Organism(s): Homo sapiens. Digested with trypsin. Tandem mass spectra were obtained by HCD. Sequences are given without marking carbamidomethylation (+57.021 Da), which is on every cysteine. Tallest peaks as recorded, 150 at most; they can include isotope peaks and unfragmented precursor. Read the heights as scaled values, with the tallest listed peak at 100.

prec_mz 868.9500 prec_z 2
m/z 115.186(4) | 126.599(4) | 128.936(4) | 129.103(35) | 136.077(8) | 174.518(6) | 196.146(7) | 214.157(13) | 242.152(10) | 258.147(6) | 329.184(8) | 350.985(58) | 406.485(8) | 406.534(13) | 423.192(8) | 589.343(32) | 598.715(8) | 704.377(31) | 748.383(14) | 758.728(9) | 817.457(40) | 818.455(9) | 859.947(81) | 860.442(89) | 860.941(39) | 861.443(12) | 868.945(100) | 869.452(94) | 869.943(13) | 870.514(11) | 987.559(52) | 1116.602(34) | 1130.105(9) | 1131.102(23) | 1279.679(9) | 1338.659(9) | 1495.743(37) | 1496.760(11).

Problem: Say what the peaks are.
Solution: 589.34 y5, 704.38 y6, 817.46 y7, 987.56 y9, 1116.60 y10, 1279.68 y11, 1495.74 y13, 748.38 y13 2+, 242.15 b2, 329.18 b3, 214.16 a2, 859.95 p-H2O 2+, 868.95 p 2+, 136.08 imm Y, 818.46 y7 13C, 860.44 p-H2O 2+ 13C, 860.94 p-H2O 2+ 13C2, 861.44 p-H2O 2+ 13C3, 869.45 p 2+ 13C

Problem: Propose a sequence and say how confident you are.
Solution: {"QLSEYEGILDASKQR": "very high"}

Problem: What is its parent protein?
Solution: Protein phosphatase Slingshot homolog 1 (SSH1, Q8WYL5), residues 439 to 453.